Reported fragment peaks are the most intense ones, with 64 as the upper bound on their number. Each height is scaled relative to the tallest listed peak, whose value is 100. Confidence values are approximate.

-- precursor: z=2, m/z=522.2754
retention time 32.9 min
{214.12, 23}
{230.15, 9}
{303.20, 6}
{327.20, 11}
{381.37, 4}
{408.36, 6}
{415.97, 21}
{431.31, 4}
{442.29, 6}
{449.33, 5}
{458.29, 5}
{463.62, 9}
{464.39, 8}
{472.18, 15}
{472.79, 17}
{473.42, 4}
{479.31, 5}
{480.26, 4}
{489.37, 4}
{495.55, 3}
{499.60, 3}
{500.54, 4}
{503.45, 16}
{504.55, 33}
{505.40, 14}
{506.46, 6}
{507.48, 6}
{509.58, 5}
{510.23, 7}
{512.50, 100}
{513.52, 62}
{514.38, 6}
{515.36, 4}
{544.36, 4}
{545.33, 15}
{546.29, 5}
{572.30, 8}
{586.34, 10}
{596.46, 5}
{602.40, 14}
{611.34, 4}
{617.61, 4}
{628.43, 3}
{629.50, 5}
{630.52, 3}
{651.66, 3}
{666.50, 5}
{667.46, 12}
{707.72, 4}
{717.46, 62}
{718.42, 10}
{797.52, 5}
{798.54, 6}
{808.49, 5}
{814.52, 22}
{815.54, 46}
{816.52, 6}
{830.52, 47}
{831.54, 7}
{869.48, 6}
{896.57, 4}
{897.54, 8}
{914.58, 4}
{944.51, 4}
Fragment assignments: 214.12 is b2, 303.20 is y2, 327.20 is b3, 415.97 is y7 2+, 442.29 is b4, 472.79 is y8 2+, 545.33 is y4, 546.29 is y4 13C, 602.40 is y5, 611.34 is b6-NH3, 628.43 is b6, 717.46 is y6, 718.42 is y6 13C, 830.52 is y7, 831.54 is y7 13C, 869.48 is b8, 944.51 is y8
Leading candidate: VNIN[+0.9840]GEIQR [secure]
Molecular formula: C43H74N14O16 | Mass error: -4.3 ppm | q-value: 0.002 | Source protein: DUF3866 family protein (CD630_12190, Q18B83) | Residues: 24-32 | Organism: Clostridioides difficile | Neutral mass: 1042.536 Da | Order not fixed by the main ion series: none

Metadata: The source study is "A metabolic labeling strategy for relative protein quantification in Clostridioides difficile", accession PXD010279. Derived from Clostridioides difficile 630. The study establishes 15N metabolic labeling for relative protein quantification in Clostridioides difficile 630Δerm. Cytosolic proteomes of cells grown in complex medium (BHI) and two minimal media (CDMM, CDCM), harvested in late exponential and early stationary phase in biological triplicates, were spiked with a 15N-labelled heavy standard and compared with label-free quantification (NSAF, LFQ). Sample details: strain: 630Δerm; material: cells; extract: cytosolic protein fraction; medium: brain heart infusion (BHI) complex medium; time: late exponential phase; internal standard: 15N-labelled cells grown on 15N-CDCM. Protease: trypsin. Peptides were fragmented with CID and the spectra were recorded on LTQ Orbitrap Velos. Low-resolution MS/MS; allow 0.5 m/z on fragment masses.